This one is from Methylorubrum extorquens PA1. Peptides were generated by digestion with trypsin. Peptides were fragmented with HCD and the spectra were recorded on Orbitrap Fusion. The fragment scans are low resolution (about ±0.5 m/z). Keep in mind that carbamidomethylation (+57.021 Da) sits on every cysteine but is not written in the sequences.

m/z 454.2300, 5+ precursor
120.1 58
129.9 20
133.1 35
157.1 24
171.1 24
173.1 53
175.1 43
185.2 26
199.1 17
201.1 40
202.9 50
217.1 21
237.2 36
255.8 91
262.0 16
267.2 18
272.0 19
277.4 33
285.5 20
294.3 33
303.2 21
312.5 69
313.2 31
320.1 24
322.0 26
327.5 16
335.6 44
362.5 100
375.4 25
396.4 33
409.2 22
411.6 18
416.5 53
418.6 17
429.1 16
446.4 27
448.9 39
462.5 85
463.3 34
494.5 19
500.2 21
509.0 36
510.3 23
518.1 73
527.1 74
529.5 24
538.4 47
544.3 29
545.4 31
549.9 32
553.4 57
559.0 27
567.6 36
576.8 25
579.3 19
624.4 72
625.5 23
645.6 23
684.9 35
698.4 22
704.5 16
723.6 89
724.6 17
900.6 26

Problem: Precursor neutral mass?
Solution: 2266.114 Da, obtained as 5 × (m/z − 1.00728).

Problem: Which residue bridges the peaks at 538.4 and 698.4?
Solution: The gap equals 160.0 and corresponds to cysteine (C) with carbamidomethylation, which has a residue mass of 160.0.

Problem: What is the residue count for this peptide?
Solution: It contains 20 residues.

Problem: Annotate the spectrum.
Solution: y1 (175.1), y2 (303.2), y3 (416.5), y4 (553.4), y5 (624.4), y6 2+ (362.5), y9 2+ (527.1), y10 2+ (576.8), y12 2+ (684.9), b2 (237.2), b3 (294.3), b5 (538.4), b6 (698.4), b8 (900.6), b9 2+ (494.5), b10 2+ (559.0), y1-H2O (157.1), a5 (510.3), y6 or b13 2+ (723.6), immonium F (120.1), y5 13C (625.5)

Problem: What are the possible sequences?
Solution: VHGPFCSDSEVETVVAHLKR (99%)

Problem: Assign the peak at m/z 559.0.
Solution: The ion b10 2+ gives the peak at m/z 559.0; it corresponds to the first 10 residues (VHGPFCSDSE), charge 2+.

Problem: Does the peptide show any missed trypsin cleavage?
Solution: Yes, 1; the enzyme did not cut after K19.

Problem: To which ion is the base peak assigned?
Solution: The identity of the m/z 362.5 peak is y6 2+: the last 6 residues (VAHLKR), charge 2+.

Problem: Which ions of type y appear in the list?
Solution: y1, y2, y3, y4, y5, y6, y9, y10 and y12.